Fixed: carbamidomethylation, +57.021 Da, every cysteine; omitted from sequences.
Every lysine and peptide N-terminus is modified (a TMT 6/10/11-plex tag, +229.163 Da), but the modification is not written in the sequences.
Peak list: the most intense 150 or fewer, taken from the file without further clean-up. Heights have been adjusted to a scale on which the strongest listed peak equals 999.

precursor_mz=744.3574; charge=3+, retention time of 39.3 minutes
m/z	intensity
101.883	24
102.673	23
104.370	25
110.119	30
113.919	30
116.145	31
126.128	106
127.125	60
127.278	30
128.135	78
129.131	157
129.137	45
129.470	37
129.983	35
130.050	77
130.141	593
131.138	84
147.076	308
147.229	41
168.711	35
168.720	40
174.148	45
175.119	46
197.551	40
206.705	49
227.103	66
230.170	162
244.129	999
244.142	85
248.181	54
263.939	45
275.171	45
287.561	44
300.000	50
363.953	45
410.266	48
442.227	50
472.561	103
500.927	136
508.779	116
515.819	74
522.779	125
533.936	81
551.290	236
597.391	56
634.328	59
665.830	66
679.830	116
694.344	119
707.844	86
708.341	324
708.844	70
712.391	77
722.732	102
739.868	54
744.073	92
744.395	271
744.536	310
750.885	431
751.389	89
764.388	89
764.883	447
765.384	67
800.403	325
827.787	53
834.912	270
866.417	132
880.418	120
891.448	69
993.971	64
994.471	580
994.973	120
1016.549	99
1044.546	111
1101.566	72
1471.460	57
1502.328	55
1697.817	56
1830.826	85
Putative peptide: KCCHGPCGLACLDPQ
Probability: 0.99
Molecular formula: C86[13C]8H153N25[15N]2O27S4
Calculated monoisotopic mass: 2230.0521 Da
Error: -0.8 ppm
Intensity explained: 56%
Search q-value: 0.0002
Neutral mass: 2230.050 Da
What each peak is:
* 126.128 = tag reporter
* 127.125 = tag reporter
* 128.135 = tag reporter
* 129.131 = tag reporter
* 129.137 = tag reporter
* 130.141 = tag reporter
* 131.138 = tag reporter
* 147.076 = y1
* 227.103 = y2-NH3
* 230.170 = cleaved tag
* 244.129 = y2
* 522.779 = b4++
* 551.290 = b5++
* 679.830 = b7++
* 708.341 = b8++
* 708.844 = b8++ isotope
* 764.883 = b9++
* 765.384 = b9++ isotope
* 800.403 = b10++
* 880.418 = b11++
* 994.471 = b13++
* 994.973 = b13++ isotope
* 1016.549 = a4
* 1044.546 = b4
* 1101.566 = b5

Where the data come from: The sample under study is from Felis catus. Experimental condition: material: kidney medulla. Proteins were cut into peptides with trypsin. Instrument | Orbitrap Fusion Lumos.